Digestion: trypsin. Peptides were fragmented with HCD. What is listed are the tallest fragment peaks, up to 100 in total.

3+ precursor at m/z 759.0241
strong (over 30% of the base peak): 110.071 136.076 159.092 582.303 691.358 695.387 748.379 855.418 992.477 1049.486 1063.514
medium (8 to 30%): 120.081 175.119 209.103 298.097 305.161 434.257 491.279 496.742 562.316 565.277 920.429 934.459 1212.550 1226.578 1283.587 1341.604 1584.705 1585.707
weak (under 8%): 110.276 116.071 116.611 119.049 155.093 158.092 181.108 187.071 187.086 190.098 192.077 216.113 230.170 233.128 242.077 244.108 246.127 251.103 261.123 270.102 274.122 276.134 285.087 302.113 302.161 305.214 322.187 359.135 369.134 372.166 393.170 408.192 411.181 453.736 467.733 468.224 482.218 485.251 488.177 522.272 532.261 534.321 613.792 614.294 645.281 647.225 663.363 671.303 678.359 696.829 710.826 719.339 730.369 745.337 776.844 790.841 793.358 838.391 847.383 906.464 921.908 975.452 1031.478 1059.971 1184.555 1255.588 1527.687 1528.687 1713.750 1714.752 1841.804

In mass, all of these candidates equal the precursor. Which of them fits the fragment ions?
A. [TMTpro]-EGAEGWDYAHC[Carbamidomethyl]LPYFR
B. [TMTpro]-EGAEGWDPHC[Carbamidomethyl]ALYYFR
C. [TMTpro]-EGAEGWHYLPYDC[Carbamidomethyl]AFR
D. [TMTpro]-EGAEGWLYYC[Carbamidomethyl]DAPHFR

[TMTpro]-EGAEGWDYAHC[Carbamidomethyl]LPYFR, listed as A. Matches among the b and y ions: 30 for A, 22 for B, 14 for C and 14 for D.

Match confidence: confident, 99%
Interpreted peaks: 110.07 (H immonium) | 120.08 (F immonium) | 136.08 (Y immonium) | 158.09 (y1-NH3+) | 159.09 (W immonium) | 175.12 (y1+) | 181.11 (int(AH-CO)) | 187.07 (int(EG)) | 209.10 (int(AH)) | 216.11 (int(GW-CO)) | 233.13 (int(PY-CO)) | 244.11 (int(GW)) | 246.13 (int(C[Carbamidomethyl]L-CO)) | 261.12 (int(PY)) | 270.10 (int(HC[Carbamidomethyl]-CO)) | 274.12 (int(C[Carbamidomethyl]L)) | 298.10 (int(HC[Carbamidomethyl])) | 302.11 (int(WD)) | 305.16 (y2-NH3+) | 305.21 (intact tag) | 322.19 (y2+) | 359.14 (int(GWD)) | 369.13 (int(AHC[Carbamidomethyl])) | 372.17 (int(YAH)) | 408.19 (int(PYF)) | 411.18 (int(HC[Carbamidomethyl]L)) | 434.26 (b1+) | 468.22 (y3-NH3+) | 482.22 (int(AHC[Carbamidomethyl]L)) | 485.25 (y3+) | 488.18 (int(EGWD)) | 491.28 (b2+) | 496.74 (y7++) | 532.26 (y8++) | 534.32 (a3+) | 562.32 (b3+) | 565.28 (y4-NH3+) | 582.30 (y4+) | 613.79 (y9++) | 614.29 (y9++ isotope) | 663.36 (a4+) | 671.30 (y10++) | 678.36 (y5-NH3+) | 691.36 (b4+) | 695.39 (y5+) | 710.83 (b10++) | 730.37 (b5-H2O+) | 748.38 (b5+) | 790.84 (b11++) | 838.39 (y6-NH3+) | 847.38 (b12++) | 855.42 (y6+) | 906.46 (a6+) | 934.46 (b6+) | 975.45 (y7-NH3+) | 992.48 (y7+) | 1031.48 (b7-H2O+) | 1049.49 (b7+) | 1063.51 (y8+) | 1184.56 (a8+) | 1212.55 (b8+) | 1226.58 (y9+) | 1255.59 (a9+) | 1283.59 (b9+) | 1341.60 (y10+) | 1527.69 (y11+) | 1528.69 (y11+ isotope) | 1584.71 (y12+) | 1585.71 (y12+ isotope) | 1713.75 (y13+) | 1714.75 (y13+ isotope) | 1841.80 (y15+)